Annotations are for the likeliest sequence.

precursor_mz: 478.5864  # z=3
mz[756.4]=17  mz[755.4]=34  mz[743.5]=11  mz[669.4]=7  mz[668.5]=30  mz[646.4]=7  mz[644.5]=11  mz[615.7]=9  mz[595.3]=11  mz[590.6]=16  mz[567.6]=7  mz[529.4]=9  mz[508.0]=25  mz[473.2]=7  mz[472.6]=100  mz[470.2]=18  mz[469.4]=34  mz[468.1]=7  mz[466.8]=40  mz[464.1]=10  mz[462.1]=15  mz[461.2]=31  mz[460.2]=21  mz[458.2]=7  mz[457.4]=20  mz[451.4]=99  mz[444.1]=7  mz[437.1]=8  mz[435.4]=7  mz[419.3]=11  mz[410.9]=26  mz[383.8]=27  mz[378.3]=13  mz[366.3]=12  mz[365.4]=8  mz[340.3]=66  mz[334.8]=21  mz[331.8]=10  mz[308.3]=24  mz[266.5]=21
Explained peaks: -
Candidate: unknown
Precursor neutral mass: 1432.737 Da

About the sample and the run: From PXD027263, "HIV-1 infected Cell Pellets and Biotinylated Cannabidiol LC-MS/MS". Biological source: Homo sapiens. Cell lysates incubated with biotinylated CBD or D-biotin, streptavidin-Sepharose pull-down, TNE50/TNE300 washes; on-bead reduction, alkylation, trypsin digest, ZipTip; nanoLC C18 60 min gradient, Orbitrap Fusion DDA with CID. Proteins were digested with trypsin. Instrument: Orbitrap Fusion, CID. Fragment tolerance: 0.5 m/z.